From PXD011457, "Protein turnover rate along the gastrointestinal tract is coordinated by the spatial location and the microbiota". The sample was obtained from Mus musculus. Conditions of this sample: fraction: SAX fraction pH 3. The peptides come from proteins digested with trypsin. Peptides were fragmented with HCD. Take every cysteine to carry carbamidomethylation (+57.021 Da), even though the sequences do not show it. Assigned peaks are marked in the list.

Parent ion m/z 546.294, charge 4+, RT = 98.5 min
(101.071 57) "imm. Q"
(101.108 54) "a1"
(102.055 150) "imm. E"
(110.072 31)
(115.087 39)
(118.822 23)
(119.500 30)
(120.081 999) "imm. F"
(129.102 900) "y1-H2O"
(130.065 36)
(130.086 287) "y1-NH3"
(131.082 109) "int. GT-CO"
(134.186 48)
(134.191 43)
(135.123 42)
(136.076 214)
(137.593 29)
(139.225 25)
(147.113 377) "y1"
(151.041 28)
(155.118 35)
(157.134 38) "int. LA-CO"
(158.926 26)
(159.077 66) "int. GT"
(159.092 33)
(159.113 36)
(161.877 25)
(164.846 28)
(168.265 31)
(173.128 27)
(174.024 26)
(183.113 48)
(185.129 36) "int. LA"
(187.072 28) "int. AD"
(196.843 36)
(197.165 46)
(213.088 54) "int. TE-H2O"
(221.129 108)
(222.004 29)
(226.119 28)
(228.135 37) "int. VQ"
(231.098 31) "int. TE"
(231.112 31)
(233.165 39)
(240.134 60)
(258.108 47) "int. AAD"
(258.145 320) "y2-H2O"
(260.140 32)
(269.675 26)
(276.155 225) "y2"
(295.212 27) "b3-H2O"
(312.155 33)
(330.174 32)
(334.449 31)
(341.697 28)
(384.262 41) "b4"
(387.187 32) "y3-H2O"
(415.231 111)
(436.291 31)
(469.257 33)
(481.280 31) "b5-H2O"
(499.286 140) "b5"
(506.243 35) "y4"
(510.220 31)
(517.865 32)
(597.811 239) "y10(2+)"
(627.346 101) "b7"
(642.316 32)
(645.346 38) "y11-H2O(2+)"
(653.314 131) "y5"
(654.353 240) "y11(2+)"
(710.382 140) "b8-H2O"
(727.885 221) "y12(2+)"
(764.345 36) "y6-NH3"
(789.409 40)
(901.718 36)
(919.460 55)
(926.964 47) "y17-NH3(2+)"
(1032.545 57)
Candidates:
1. KLAADAGTFLSRAVQFTEEK - 99%
PTMs: none; Molecular formula: C97H156N26O31; Calculated monoisotopic mass: 2181.1430 Da; Cleavages seen: 10 of 19; Source protein: Endophilin-B1 (Sh3glb1, Q9JK48); Location: 10-29; Protein's organism: Mus musculus; Neutral mass: 2181.147 Da